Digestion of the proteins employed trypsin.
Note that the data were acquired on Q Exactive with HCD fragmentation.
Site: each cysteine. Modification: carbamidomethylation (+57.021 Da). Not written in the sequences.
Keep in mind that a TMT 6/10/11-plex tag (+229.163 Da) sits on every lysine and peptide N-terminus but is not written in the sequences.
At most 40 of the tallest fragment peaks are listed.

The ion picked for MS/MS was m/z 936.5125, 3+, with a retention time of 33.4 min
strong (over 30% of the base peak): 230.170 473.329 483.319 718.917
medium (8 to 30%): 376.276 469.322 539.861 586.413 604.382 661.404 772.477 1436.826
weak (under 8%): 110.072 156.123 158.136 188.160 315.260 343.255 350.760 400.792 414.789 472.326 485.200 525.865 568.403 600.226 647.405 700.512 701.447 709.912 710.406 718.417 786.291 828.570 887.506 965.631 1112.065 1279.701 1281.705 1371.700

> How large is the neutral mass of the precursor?
It comes to 2806.516 Da, via (m/z − 1.00728) × 3.

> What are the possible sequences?
- IKQHLENDPGSNEDADIPK | 99%

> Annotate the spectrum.
110.072: imm H | 230.170: cleaved tag | 315.260: a1 | 343.255: b1 | 350.760: b2++ | 376.276: y1 | 414.789: b3++ | 473.329: y2 | 483.319: b4++ | 485.200: internal PGSNE | 539.861: b5++ | 568.403: y3-H2O | 586.413: y3 | 600.226: internal PGSNED | 604.382: b6++ | 661.404: b7++ | 700.512: b2 | 709.912: b8-H2O++ | 710.406: b8-NH3++ | 718.917: b8++ | 772.477: y5 | 828.570: b3 | 887.506: y6 | 965.631: b4 | 1371.700: y11 | 1436.826: b8

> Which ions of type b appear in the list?
b1, b2, b3, b4, b5, b6, b7 and b8.

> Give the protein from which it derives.
Thioredoxin-like protein 1 (Txnl1, Q8CDN6), residues 103 to 121.

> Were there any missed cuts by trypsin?
1, namely after K2.

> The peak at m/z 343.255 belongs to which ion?
That peak, m/z 343.255, is b1: the first residue (I), charge 1+.